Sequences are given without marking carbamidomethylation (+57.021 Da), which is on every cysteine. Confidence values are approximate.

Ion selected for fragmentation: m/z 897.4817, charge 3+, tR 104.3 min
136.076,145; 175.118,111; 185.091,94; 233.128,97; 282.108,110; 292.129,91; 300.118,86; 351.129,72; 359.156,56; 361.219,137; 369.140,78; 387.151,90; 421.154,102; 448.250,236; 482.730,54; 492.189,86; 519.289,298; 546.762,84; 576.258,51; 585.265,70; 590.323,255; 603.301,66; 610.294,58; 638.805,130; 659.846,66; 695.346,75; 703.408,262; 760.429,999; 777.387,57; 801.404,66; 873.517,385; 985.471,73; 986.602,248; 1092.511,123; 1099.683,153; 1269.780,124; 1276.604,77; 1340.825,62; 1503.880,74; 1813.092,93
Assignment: (fo)-SSPSPYCAPVLYAGLLLLGLAASSVR
Assignment confidence: about even
Could also be: S(fo)SPSPYCAPVLYAGLLLLGLAASSVR (less likely); SS(fo)PSPYCAPVLYAGLLLLGLAASSVR (less likely)
From protein: Solute carrier family 15 member 3 (SLC15A3, Q8IY34)
Position in protein: 151-176
Observed mass: 2689.423 Da
Marked peaks (top candidate): 760.43 [y8], 873.52 [y9], 519.29 [y5], 703.41 [y7], 590.32 [y6], 986.60 [y10], 448.25 [y4], 1099.68 [y11], 136.08 [imm Y], 361.22 [y3], 1269.78 [y13], 175.12 [y1], 282.11 [b3-H2O], 421.15 [int(PYC)], 185.09 [int(SP)], 1813.09 [y18], 292.13 [int(YAG)], 387.15 [b4], 492.19 [int(PYCA)], 300.12 [b3], 369.14 [b4-H2O], 1503.88 [y15], 1340.83 [y14], 359.16 [a4]

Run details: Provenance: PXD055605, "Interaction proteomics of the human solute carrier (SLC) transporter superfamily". Derived from Homo sapiens. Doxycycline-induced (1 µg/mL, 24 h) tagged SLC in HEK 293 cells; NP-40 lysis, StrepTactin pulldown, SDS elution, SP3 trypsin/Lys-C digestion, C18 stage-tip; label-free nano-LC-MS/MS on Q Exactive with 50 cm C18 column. Recorded for this sample: strain: HEK 293 Jump In T-REx; material: cells; genotype: overexpression of strep-HA-tagged SLC15A3; treatment: doxycycline induction; dose: 1 µg/mL doxycycline; time: 24 h induction; medium: high-glucose DMEM with 10% FBS; extract: StrepTactin affinity purification. The digestion used trypsin. Instrument: Q Exactive; fragmentation: HCD.